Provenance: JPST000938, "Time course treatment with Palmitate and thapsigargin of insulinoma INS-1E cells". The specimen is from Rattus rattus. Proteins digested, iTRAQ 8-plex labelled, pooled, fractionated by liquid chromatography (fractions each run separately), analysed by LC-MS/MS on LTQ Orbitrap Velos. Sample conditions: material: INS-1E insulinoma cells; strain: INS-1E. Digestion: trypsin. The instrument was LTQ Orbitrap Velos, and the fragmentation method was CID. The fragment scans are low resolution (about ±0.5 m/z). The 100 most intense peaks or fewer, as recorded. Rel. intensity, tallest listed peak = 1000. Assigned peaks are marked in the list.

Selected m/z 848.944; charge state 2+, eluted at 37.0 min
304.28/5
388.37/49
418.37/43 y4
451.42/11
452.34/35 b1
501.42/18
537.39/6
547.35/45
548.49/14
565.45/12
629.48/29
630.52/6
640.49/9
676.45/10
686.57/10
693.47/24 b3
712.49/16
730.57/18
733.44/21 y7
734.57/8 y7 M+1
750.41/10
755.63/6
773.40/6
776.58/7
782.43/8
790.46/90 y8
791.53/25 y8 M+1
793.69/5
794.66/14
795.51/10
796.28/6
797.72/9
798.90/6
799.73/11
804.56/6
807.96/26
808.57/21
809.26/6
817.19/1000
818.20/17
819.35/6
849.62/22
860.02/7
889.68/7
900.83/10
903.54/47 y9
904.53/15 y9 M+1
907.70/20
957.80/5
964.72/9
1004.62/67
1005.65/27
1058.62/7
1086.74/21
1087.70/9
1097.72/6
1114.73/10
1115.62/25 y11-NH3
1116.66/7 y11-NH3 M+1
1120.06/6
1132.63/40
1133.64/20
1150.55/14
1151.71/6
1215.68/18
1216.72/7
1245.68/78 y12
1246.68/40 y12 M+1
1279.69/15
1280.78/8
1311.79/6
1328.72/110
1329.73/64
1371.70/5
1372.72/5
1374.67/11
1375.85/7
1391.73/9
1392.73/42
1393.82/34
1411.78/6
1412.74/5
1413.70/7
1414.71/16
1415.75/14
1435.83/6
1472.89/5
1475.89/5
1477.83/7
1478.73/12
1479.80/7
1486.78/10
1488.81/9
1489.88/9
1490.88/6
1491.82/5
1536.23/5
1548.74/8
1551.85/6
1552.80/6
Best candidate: [iTRAQ8plex]-M[Oxidation]LQTLGGEEGVSR
How sure: 99%
Calculated monoisotopic mass: 1695.8768 Da
Explained intensity: 17%
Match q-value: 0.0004
Neutral mass: 1695.873 Da